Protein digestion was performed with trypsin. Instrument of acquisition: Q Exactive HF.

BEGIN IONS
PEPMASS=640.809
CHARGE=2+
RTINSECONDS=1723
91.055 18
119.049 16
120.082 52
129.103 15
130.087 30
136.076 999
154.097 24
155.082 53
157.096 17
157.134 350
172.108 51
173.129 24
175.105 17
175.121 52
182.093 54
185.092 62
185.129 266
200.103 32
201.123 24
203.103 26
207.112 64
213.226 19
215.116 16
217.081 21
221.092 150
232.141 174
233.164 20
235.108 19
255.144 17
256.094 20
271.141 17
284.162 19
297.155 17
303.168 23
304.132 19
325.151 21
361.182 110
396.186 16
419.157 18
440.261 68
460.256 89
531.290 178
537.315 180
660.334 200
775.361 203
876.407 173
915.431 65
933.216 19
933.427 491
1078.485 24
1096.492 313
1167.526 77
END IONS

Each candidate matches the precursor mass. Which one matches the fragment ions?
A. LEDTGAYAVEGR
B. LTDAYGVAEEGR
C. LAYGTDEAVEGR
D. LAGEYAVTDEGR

It's C: LAYGTDEAVEGR. Matched b and y ion counts: 6 for A, 5 for B, 12 for C and 6 for D.

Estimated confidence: 99%
What each peak is: 175.121 is y1 | 232.141 is y2 | 361.182 is y3 | 460.256 is y4 | 531.290 is y5 | 660.334 is y6 | 775.361 is y7 | 876.407 is y8 | 933.427 is y9 | 1096.492 is y10 | 1167.526 is y11 | 185.129 is b2 | 215.116 is y2-NH3 | 915.431 is y9-H2O | 1078.485 is y10-H2O | 157.134 is a2 | 207.112 is internal AY-CO | 217.081 is internal TD | 221.092 is internal YG | 235.108 is internal AY | 136.076 is Y immonium